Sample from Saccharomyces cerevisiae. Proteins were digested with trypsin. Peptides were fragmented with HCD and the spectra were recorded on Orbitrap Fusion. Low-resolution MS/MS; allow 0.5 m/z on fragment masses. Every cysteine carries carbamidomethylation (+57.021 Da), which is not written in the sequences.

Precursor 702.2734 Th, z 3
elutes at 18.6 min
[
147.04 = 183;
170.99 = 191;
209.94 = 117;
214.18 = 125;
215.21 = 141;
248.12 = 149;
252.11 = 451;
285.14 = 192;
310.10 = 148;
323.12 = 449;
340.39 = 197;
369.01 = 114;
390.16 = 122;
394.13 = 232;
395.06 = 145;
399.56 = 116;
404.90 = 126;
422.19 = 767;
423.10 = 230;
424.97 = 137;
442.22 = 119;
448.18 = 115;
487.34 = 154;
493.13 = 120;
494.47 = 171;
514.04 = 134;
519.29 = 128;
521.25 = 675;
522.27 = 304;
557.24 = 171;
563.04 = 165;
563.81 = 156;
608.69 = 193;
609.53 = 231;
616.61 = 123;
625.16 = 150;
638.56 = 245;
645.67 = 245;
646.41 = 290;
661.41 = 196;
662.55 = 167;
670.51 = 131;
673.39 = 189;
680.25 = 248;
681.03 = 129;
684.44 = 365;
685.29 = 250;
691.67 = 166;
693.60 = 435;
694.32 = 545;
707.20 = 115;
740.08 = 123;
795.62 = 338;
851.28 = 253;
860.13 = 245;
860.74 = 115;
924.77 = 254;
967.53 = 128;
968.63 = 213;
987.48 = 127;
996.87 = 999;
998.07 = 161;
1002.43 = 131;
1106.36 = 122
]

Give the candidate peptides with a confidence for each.
LGSEEDEEGDGHDGDEGETK
ID confidence: firm
Not ruled out: none found

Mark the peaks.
[(147.04, "y1"), (170.99, "b2"), (248.12, "y2"), (494.47, "y9^2"), (608.69, "y12^2"), (673.39, "y13^2"), (795.62, "y15^2"), (860.13, "y16^2"), (924.77, "y17^2"), (987.48, "y9")]

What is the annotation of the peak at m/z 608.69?
That's y12^2 at m/z 608.69, in other words the last 12 residues (GDGHDGDEGETK), charge 2+.

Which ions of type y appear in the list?
y1, y2, y9, y12, y13, y15, y16 and y17.

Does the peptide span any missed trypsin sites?
Zero.

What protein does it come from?
Repression factor of MSEs protein 1 (RFM1, Q12192), residues 213 to 232.